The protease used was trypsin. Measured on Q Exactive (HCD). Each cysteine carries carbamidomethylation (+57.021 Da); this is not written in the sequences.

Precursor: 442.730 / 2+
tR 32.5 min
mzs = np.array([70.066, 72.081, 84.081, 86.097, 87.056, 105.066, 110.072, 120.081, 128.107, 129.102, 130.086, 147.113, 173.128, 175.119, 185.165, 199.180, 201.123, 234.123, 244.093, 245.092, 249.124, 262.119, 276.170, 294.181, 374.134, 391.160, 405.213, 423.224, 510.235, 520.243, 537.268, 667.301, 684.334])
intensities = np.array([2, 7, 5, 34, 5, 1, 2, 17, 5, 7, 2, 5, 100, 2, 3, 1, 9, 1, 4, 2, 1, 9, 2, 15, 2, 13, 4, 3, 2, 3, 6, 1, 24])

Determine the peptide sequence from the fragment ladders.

For precursor m/z 442.730 and charge 2+: neutral mass 883.445 Da.

Reading from the C-terminal end, the y series starts at water plus a proton (19.018):
y1 147.113: +128.095 = K
y2 294.181: +147.068 = F
y3 423.224: +129.043 = E
y4 537.268: +114.044 = N
y5 684.334: +147.066 = F
What remains between the final y ion and the whole peptide (MH+)? 200.12 = a gap (could be L/I + S, or T + V, in either order)

Reading, N- to C-terminus: [gap 200.12]FNEFK (unresolved stretches are given as masses).

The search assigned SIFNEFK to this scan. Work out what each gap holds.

- SI: calculated 200.116, observed 200.12
Its calculated mass is 883.444 Da, and the precursor gives 883.445.

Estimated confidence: confident
Fragment assignments:
84.081 immonium K-NH3
86.097 immonium L/I
87.056 immonium N
120.081 immonium F
129.102 y(1)-H2O
130.086 y(1)-NH3
147.113 y(1)
173.128 a(2)
201.123 b(2)
234.123 FN-CO internal
244.093 NE internal
262.119 FN internal
276.170 y(2)-H2O
294.181 y(2)
391.160 FNE internal
405.213 y(3)-H2O
423.224 y(3)
520.243 y(4)-NH3
537.268 y(4)
684.334 y(5)